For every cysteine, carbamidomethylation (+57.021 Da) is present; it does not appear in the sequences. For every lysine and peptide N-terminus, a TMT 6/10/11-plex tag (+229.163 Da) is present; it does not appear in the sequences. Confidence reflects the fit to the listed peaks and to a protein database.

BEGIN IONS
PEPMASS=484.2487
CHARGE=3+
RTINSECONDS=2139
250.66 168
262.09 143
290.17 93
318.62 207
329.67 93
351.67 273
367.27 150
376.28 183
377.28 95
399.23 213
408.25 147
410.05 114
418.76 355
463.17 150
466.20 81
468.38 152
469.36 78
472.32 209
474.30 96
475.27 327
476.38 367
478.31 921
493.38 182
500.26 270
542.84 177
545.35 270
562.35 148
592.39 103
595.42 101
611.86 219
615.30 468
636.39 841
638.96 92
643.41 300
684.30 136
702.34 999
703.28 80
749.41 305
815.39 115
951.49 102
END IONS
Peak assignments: y4 2+ = 250.66, y2 = 262.09, y6 2+ = 351.67, y3 = 399.23, y7 2+ = 408.25, b5 2+ = 418.76, b6 2+ or b2 = 476.38, parent-H2O 3+ = 478.31, y4 = 500.26, b8 2+ = 595.42, y5 = 615.30, b3 = 636.39, b9 2+ = 638.96, y6-H2O = 684.30, y6 = 702.34, y6 isotope = 703.28, b4 = 749.41, y7 = 815.39, b6 = 951.49
Best hit: FVCISDTHSR (0.99)
Formula: C59[13C]4H100N17[15N]O19S
Monoisotopic mass: 1449.7237 Da
Bond coverage: 7 of 9
Protein match: Metallophosphoesterase MPPED2 (MPPED2, Q15777)
Residues: 60-69
Taxon: Homo sapiens
Order not fixed by the main ion series: F1-C3

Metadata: The sample material stems from Homo sapiens. Recorded for this sample: run type: fraction series; strain: Jurkat; material: cells; health: T-cell acute lymphoblastic leukemia cell line; time: 4 hours; tmt channels: vehicle (DMSO) x3, ALV1 1 µM, ALV2 1 µM; fraction: 9. Enzymatic digestion was performed using trypsin. Instrument: Orbitrap Fusion Lumos (fragmentation by CID). Low-resolution MS/MS; allow 0.5 m/z on fragment masses.